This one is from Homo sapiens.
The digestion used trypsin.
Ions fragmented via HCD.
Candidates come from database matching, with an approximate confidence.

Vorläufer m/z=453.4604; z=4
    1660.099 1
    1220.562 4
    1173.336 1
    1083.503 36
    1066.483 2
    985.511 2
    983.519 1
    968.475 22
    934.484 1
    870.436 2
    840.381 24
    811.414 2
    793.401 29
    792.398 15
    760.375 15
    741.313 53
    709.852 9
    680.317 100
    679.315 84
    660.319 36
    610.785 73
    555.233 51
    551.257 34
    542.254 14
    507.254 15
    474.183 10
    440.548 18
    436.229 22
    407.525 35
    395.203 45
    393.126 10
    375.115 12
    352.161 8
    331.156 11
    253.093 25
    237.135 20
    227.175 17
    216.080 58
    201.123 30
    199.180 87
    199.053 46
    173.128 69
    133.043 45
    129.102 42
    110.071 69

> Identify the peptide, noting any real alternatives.
C[+57.0215]MTVVHDKVWC[+57.0215]GYR, probability 0.99

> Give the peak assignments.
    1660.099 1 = ?
    1220.562 4 = y9
    1173.336 1 = ?
    1083.503 36 = y8
    1066.483 2 = y8-NH3
    985.511 2 = ?
    983.519 1 = ?
    968.475 22 = y7
    934.484 1 = ?
    870.436 2 = ?
    840.381 24 = y6
    811.414 2 = ?
    793.401 29 = ?
    792.398 15 = ?
    760.375 15 = y12++
    741.313 53 = y5
    709.852 9 = y11++
    680.317 100 = ?
    679.315 84 = ?
    660.319 36 = y10++
    610.785 73 = y9++
    555.233 51 = y4
    551.257 34 = ?
    542.254 14 = y8++
    507.254 15 = y12+++
    474.183 10 = b4-H2O
    440.548 18 = y10+++
    436.229 22 = ?
    407.525 35 = y9+++
    395.203 45 = y3
    393.126 10 = b3
    375.115 12 = b3-H2O
    352.161 8 = int(VHD)
    331.156 11 = ?
    253.093 25 = int(HD)
    237.135 20 = int(VH)
    227.175 17 = ?
    216.080 58 = ?
    201.123 30 = int(TV)
    199.180 87 = ?
    199.053 46 = ?
    173.128 69 = int(TV-CO)
    133.043 45 = a1
    129.102 42 = ?
    110.071 69 = immonium H